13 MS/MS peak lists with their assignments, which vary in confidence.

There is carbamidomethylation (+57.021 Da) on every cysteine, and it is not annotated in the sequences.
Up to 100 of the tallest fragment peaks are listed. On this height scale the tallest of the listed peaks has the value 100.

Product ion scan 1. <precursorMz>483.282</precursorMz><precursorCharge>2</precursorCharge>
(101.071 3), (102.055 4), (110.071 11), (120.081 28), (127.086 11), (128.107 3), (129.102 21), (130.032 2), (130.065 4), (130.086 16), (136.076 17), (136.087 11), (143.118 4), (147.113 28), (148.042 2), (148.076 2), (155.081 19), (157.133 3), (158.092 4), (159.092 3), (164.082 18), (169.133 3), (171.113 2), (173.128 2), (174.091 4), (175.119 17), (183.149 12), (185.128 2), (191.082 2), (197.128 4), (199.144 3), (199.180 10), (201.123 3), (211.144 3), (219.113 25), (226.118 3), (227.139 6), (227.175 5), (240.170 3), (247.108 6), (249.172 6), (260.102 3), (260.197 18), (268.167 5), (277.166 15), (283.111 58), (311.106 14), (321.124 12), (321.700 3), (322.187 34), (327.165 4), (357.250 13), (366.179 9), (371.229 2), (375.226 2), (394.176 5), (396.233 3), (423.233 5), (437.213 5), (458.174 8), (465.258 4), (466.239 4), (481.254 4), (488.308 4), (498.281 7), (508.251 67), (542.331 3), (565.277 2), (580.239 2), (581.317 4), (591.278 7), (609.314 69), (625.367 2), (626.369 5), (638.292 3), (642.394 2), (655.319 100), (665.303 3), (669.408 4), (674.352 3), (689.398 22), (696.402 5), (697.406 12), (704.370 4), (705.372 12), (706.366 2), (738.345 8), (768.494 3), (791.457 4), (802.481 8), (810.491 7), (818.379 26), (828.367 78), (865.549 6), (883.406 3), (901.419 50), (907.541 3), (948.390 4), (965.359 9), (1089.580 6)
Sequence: [Delta:H(2)C(2)]-HLFGQPIK 0.85
Modified residues: an acetaldehyde adduct on the N-terminus | Calculated monoisotopic mass: 964.5494 Da | Share of listed intensity explained: 27% | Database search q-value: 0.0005
Ions assigned:
- 101.071: immonium Q
- 110.071: immonium H
- 120.081: immonium F
- 129.102: y1-H2O+
- 130.086: y1-NH3+
- 136.087: a1+
- 147.113: y1+
- 164.082: b1+
- 249.172: a2+
- 260.197: y2+
- 277.166: b2+
- 357.250: y3+
- 481.254: b4+
- 542.331: y5+
- 581.317: a5+
- 609.314: b5+
- 689.398: y6+
- 706.366: b6+
- 802.481: y7+

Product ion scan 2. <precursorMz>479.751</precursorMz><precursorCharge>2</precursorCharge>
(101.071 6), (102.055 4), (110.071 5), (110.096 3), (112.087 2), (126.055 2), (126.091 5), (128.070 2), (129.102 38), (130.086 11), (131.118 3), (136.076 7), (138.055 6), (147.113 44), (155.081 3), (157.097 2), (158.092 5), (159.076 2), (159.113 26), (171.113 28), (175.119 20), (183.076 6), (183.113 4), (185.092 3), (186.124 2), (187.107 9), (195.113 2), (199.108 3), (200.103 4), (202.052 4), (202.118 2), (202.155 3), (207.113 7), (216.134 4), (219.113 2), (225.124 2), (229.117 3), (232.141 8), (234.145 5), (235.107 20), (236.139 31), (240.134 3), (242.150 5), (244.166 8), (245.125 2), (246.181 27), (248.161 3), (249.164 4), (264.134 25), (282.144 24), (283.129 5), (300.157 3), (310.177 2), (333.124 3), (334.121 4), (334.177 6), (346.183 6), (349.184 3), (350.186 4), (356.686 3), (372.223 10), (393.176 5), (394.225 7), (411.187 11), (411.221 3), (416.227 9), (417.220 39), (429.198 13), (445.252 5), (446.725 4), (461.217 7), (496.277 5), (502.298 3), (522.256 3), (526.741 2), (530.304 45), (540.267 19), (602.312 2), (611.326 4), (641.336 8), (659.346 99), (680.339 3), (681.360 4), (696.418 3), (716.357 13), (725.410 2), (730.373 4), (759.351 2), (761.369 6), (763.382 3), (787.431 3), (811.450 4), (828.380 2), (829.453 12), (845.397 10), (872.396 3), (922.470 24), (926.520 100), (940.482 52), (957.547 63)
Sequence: [Acetyl]-EKEIANGR 0.70; EK[Acetyl]EIANGR 0.15
Too few site-determining ions to place the modification firmly.
Ions assigned under the best match:
- 102.055: immonium E
- 112.087: immonium R-NH3
- 158.092: y1-NH3+
- 175.119: y1+
- 232.141: y2+
- 282.144: b2-H2O+
- 283.129: b2-NH3+
- 300.157: b2+
- 346.183: y3+
- 394.225: y7++
- 411.187: b3-H2O+
- 417.220: y4+
- 429.198: b3+
- 530.304: y5+
- 641.336: y6-H2O+
- 659.346: y6+

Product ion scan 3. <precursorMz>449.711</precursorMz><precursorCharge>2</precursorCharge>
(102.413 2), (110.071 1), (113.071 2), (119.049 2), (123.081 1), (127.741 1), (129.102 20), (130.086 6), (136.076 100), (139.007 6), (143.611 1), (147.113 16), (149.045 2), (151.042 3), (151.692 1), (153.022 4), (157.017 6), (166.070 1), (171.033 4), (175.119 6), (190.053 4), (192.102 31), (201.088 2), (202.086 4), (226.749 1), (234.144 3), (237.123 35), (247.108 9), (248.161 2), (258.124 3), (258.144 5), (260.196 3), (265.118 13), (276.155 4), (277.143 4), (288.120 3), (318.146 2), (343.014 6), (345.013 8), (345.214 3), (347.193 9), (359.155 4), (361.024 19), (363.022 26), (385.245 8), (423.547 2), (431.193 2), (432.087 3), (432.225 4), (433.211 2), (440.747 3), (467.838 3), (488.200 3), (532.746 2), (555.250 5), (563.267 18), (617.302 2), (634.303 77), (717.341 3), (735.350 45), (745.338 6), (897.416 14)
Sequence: YTASEAEK 0.99
Modified residues: none | Calculated monoisotopic mass: 897.4080 Da | Share of listed intensity explained: 63% | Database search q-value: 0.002
Ions assigned:
- 129.102: y1-H2O+
- 130.086: y1-NH3+
- 136.076: immonium Y
- 147.113: y1+
- 201.088: internal-EA
- 237.123: a2+
- 247.108: b2-H2O+
- 258.144: y2-H2O+
- 265.118: b2+
- 276.155: y2+
- 288.120: internal-ASE
- 318.146: b3-H2O+
- 347.193: y3+
- 359.155: internal-ASEA
- 563.267: y5+
- 634.303: y6+
- 717.341: y7-H2O+
- 735.350: y7+

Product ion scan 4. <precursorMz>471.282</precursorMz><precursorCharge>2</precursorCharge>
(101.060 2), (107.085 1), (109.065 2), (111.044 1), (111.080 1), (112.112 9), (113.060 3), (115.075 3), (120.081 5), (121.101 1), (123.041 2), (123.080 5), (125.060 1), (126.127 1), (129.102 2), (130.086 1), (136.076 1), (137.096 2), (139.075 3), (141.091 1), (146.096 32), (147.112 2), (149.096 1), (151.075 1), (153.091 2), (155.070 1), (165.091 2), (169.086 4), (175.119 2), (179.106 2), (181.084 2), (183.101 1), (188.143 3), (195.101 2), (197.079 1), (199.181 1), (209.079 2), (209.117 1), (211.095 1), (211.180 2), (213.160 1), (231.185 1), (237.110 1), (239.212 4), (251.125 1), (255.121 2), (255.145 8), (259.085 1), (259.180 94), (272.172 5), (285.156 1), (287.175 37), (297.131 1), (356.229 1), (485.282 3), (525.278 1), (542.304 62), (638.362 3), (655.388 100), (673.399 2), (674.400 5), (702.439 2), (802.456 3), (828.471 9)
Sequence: [Delta:H(2)C(2)]-LFIGNVPR 0.75
Ions assigned:
- 112.112: a1+
- 120.081: immonium F
- 175.119: y1+
- 255.145: y2-NH3+
- 259.180: a2+
- 272.172: y2+
- 285.156: internal-IGN
- 287.175: b2+
- 485.282: y4+
- 525.278: y5-NH3+
- 542.304: y5+
- 638.362: y6-NH3+
- 655.388: y6+
- 802.456: y7+

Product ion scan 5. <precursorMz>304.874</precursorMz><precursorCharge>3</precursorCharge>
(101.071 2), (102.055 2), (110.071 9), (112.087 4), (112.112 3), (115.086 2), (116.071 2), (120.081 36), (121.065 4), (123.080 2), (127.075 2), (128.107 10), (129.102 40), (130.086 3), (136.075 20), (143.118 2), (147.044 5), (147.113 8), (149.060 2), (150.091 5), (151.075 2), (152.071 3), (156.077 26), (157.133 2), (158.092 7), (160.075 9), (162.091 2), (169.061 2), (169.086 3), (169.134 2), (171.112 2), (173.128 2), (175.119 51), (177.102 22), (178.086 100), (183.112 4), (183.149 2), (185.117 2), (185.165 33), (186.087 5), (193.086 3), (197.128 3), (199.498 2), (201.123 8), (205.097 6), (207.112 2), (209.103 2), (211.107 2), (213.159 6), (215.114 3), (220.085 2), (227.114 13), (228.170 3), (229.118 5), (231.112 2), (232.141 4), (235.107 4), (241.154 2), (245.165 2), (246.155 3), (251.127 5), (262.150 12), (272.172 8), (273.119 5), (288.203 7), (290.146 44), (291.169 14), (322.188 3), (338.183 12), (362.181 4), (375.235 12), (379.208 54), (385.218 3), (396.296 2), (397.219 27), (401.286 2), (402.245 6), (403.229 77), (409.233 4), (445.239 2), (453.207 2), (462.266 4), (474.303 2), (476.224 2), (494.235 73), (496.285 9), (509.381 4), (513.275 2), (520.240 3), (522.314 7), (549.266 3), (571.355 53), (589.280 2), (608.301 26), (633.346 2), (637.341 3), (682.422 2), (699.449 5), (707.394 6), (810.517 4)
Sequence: LVKPVISR with an M+1 precursor 0.99
Modified residues: none | Calculated monoisotopic mass: 910.5964 Da | Share of listed intensity explained: 18% | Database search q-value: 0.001
Ions assigned:
- 112.087: immonium R-NH3
- 158.092: y1-NH3+
- 175.119: y1+
- 185.165: a2+
- 213.159: b2+
- 262.150: y2+
- 375.235: y3+
- 474.303: y4+
- 571.355: y5+
- 682.422: y6-NH3+
- 699.449: y6+

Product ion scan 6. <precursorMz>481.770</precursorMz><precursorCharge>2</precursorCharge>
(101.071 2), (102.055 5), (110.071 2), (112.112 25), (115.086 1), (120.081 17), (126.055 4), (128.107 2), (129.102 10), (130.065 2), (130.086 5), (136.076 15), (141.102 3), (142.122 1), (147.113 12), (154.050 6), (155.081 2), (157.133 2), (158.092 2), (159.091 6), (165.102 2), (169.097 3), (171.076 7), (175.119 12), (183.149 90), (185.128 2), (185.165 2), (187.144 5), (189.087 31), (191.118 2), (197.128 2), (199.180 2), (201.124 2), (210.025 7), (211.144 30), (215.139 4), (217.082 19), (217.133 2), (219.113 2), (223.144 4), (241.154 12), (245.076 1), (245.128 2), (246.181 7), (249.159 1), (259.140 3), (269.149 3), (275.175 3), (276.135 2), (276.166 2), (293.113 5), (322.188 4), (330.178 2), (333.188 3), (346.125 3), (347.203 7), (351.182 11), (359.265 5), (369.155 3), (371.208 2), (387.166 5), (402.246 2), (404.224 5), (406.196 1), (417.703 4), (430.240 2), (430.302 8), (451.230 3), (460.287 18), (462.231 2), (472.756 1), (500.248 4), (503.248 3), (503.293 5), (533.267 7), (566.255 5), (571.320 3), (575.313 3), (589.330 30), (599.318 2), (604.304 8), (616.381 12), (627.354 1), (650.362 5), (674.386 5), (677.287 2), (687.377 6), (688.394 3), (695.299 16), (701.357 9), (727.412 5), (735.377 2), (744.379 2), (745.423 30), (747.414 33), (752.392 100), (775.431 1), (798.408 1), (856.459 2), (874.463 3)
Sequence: [Delta:H(2)C(2)]-ALYEIATR 0.80
Ions assigned:
- 102.055: immonium E
- 136.076: immonium Y
- 157.133: internal-IA-CO
- 158.092: y1-NH3+
- 175.119: y1+
- 183.149: a2+
- 185.128: internal-IA
- 211.144: b2+
- 259.140: y2-NH3+
- 276.166: y2+
- 293.113: internal-YE
- 330.178: y3-NH3+
- 347.203: y3+
- 406.196: internal-LYE
- 460.287: y4+
- 503.248: b4+
- 571.320: y5-H2O+
- 589.330: y5+
- 752.392: y6+

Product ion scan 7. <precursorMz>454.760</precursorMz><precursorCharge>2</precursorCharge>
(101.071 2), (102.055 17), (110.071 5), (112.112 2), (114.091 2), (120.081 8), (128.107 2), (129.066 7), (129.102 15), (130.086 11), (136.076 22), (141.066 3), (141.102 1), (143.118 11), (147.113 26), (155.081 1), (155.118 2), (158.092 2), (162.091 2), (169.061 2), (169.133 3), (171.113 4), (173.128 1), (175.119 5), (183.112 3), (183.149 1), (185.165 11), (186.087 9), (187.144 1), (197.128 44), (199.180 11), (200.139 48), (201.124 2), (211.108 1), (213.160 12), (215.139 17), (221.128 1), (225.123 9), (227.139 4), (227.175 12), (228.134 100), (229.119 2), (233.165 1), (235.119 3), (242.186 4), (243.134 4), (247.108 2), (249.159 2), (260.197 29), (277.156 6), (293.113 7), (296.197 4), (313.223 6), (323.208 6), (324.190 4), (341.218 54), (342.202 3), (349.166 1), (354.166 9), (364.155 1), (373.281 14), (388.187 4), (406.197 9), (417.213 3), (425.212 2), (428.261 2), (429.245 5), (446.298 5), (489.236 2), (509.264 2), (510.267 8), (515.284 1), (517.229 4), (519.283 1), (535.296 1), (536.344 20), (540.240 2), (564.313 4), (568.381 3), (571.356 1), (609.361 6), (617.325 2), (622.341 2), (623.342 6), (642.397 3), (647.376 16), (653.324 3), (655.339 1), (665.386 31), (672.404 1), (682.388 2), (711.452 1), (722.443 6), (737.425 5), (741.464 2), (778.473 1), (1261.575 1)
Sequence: EIEYLLK with an M+1 precursor 0.98
Modified residues: none | Calculated monoisotopic mass: 906.5062 Da | Share of listed intensity explained: 34%
Ions assigned:
- 102.055: a1+
- 129.102: y1-H2O+
- 130.086: y1-NH3+
- 136.076: immonium Y
- 147.113: y1+
- 215.139: a2+
- 225.123: b2-H2O+
- 242.186: y2-H2O+
- 243.134: b2+
- 260.197: y2+
- 324.190: y5-H2O++
- 354.166: b3-H2O+
- 373.281: y3+
- 388.187: internal-IEY-H2O
- 406.197: internal-IEY
- 517.229: b4-H2O+
- 519.283: internal-IEYL
- 536.344: y4+
- 647.376: y5-H2O+
- 665.386: y5+
- 778.473: y6+

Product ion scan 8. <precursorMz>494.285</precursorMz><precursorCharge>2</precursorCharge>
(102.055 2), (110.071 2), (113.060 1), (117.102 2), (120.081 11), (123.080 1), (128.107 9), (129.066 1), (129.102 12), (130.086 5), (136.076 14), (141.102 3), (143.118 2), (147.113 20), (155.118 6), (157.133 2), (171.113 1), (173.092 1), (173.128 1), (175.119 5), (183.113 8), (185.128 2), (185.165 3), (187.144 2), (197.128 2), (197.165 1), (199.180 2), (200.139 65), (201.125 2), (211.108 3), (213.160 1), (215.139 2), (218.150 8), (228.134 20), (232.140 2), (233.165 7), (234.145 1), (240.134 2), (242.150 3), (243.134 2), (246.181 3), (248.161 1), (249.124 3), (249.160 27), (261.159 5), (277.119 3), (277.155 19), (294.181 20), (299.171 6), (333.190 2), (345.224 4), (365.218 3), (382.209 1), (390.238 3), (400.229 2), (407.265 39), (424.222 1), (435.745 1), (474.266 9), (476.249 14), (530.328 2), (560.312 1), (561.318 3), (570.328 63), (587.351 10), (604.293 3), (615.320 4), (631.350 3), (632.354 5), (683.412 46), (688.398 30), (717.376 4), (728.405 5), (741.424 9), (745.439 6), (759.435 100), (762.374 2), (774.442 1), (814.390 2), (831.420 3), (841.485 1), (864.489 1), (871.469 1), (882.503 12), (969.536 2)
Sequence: NIATIELGR with an M+1 precursor 0.99
Modified residues: none | Calculated monoisotopic mass: 985.5556 Da | Share of listed intensity explained: 51% | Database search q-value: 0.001
Ions assigned:
- 102.055: immonium E
- 143.118: internal-LG-CO
- 157.133: internal-IA-CO
- 171.113: internal-LG
- 173.092: internal-AT
- 175.119: y1+
- 185.128: internal-IA
- 187.144: internal-TI-CO
- 197.128: internal-TI-H2O
- 200.139: a2+
- 211.108: b2-NH3+
- 215.139: internal-TI
- 228.134: b2+
- 232.140: y2+
- 243.134: internal-IE
- 294.181: y5++
- 299.171: b3+
- 345.224: y3+
- 382.209: b4-H2O+
- 474.266: y4+
- 570.328: y5-NH3+
- 587.351: y5+
- 688.398: y6+
- 741.424: y7-H2O+
- 759.435: y7+

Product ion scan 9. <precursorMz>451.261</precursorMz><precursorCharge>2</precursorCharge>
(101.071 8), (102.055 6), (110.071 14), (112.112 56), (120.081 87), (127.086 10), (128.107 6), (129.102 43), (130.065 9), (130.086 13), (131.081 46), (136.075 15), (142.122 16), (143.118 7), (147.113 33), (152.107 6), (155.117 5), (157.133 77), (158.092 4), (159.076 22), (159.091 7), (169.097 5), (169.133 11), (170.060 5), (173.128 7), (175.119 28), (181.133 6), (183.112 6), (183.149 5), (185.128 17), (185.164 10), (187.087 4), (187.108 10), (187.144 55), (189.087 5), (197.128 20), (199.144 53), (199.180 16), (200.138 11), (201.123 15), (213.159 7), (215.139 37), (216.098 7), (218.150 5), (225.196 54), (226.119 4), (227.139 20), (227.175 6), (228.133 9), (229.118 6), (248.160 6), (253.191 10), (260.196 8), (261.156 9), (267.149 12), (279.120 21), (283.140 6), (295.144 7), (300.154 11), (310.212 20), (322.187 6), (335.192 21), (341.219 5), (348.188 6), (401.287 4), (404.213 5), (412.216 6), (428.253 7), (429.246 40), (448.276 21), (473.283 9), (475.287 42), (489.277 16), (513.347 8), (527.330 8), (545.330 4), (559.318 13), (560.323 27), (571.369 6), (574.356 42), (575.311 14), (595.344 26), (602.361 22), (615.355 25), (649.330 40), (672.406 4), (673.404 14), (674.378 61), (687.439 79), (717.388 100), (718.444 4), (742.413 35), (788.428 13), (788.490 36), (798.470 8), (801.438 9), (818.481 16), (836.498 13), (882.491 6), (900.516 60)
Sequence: [Delta:H(2)C(2)]-LLGYPANK 0.35
Ions assigned:
- 112.112: a1+
- 129.102: y1-H2O+
- 130.086: y1-NH3+
- 136.075: immonium Y
- 147.113: y1+
- 225.196: a2+
- 253.191: b2+
- 261.156: y2+
- 310.212: b3+
- 412.216: y4-NH3+
- 429.246: y4+
- 649.330: y6+

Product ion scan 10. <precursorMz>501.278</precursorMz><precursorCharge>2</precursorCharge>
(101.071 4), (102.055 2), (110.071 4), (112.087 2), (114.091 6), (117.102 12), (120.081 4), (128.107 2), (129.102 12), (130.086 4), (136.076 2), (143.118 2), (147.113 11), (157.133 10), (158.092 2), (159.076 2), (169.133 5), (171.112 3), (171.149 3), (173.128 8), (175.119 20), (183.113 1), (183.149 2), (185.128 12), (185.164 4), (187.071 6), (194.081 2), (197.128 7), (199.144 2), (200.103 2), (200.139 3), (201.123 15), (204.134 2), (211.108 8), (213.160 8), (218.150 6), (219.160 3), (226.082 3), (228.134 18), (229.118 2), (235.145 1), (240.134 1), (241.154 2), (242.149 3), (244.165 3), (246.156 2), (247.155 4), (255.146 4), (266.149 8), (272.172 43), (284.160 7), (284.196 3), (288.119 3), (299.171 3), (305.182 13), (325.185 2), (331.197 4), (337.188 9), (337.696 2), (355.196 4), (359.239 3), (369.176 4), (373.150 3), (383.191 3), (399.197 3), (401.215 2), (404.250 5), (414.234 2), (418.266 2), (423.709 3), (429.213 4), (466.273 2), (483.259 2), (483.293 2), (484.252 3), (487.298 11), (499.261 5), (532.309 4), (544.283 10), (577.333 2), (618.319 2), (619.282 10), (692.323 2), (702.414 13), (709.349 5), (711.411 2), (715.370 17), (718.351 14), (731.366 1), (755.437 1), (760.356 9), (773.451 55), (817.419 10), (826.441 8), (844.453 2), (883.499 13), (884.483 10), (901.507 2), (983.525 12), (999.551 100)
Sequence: RINDIVDR with an M+1 precursor 0.40; ALVVGYHDK 0.10
Another sequence also explains some of the peaks.
Ions assigned under the best match:
- 112.087: immonium R-NH3
- 158.092: y1-NH3+
- 175.119: y1+
- 499.261: b4+
- 711.411: b6+
- 731.366: y6+
- 826.441: b7+
- 844.453: y7+

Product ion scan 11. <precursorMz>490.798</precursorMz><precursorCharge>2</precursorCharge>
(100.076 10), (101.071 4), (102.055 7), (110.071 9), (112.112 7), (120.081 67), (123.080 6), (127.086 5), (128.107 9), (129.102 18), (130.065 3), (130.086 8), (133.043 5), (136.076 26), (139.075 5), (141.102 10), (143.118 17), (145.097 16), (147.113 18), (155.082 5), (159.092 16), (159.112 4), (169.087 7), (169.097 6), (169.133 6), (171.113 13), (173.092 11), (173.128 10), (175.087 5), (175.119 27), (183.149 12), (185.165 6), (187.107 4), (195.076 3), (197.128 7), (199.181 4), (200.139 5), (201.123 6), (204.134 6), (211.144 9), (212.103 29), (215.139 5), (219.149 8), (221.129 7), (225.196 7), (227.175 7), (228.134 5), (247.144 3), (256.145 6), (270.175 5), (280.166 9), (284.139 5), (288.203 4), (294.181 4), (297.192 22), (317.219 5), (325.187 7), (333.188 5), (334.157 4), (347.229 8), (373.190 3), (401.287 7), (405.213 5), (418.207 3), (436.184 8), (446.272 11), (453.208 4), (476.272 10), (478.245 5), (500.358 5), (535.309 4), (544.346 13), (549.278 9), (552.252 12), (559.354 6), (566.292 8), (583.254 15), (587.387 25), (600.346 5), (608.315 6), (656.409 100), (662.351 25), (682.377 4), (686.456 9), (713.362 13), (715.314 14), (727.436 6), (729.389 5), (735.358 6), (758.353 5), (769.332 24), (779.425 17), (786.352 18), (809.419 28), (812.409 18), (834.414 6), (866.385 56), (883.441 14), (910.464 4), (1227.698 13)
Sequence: [Delta:H(2)C(2)]-QGIPLITGR 0.85
Modified residues: an acetaldehyde adduct on the N-terminus | Calculated monoisotopic mass: 979.5815 Da | Share of listed intensity explained: 20% | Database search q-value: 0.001
Ions assigned:
- 101.071: immonium Q
- 127.086: a1+
- 155.082: b1+
- 175.119: y1+
- 195.076: b2-NH3+
- 212.103: b2+
- 297.192: a3+
- 325.187: b3+
- 333.188: y3+
- 405.213: b4-NH3+
- 446.272: y4+
- 559.354: y5+
- 656.409: y6+

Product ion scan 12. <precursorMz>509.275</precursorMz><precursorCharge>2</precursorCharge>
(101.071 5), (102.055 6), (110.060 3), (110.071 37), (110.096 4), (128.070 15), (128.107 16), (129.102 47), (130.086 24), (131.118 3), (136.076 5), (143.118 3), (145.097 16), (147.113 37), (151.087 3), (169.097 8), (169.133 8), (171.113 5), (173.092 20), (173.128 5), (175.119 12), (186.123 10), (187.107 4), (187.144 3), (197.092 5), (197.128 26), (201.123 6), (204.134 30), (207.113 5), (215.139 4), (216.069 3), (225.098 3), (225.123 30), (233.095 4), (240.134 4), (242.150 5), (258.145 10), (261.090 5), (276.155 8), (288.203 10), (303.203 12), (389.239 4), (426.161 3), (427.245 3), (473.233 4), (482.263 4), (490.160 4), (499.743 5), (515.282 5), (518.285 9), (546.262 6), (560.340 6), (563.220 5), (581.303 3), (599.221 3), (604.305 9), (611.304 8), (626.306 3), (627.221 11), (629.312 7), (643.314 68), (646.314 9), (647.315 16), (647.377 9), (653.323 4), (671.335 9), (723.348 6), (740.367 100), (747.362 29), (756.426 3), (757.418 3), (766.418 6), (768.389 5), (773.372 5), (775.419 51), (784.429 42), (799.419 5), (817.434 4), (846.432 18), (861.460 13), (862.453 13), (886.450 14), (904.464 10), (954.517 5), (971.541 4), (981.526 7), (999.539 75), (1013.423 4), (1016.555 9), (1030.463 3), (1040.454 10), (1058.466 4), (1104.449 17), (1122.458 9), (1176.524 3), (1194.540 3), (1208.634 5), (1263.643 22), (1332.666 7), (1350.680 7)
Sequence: [Acetyl]-LSKEEIEK 0.35
Ions assigned:
- 102.055: immonium E
- 128.107: a1+
- 129.102: y1-H2O+
- 130.086: y1-NH3+
- 147.113: y1+
- 215.139: a2+
- 225.123: b2-H2O+
- 258.145: y2-H2O+
- 276.155: y2+
- 389.239: y3+
- 482.263: b4-H2O+
- 518.285: y4+
- 611.304: b5-H2O+
- 629.312: b5+
- 775.419: y6+
- 862.453: y7+

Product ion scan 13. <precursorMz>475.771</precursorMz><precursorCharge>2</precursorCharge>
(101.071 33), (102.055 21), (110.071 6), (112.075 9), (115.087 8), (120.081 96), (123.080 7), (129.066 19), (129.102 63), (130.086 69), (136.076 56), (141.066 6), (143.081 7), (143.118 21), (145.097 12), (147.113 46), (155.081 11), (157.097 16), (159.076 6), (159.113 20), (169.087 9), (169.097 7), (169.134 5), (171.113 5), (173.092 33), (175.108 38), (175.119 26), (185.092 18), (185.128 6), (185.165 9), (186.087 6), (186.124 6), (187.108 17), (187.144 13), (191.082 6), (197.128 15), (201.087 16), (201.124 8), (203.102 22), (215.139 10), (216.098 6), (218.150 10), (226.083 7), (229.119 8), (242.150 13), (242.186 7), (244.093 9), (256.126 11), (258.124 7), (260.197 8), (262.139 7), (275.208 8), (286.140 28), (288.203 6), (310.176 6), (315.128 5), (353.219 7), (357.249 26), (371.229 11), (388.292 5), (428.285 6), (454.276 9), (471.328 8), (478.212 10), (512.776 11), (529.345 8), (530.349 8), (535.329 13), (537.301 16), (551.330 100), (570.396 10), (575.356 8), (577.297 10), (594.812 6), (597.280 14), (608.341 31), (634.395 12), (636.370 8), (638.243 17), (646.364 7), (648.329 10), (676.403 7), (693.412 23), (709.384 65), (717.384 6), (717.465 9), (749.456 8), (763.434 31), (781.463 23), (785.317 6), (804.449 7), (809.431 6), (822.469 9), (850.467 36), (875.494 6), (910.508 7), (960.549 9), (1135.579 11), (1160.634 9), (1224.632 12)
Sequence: VSSTFAPLK with an M+1 precursor 0.99
Modified residues: none | Calculated monoisotopic mass: 948.5280 Da | Share of listed intensity explained: 28% | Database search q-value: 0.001
Ions assigned:
- 120.081: immonium F
- 129.102: y1-H2O+
- 130.086: y1-NH3+
- 147.113: y1+
- 159.113: a2+
- 169.097: b2-H2O+
- 187.108: b2+
- 242.186: y2-H2O+
- 256.126: b3-H2O+
- 260.197: y2+
- 357.249: y3+
- 428.285: y4+
- 575.356: y5+
- 676.403: y6+
- 763.434: y7+
- 850.467: y8+

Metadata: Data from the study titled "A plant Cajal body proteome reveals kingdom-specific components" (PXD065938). Sample: Nicotiana benthamiana. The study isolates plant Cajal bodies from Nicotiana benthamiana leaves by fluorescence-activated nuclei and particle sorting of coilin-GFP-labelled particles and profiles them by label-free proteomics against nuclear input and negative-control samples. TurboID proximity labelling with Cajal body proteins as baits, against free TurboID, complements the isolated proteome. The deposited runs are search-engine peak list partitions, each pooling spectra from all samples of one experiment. Proteolysis: trypsin. Note that fragments of known charge are reported as if singly charged.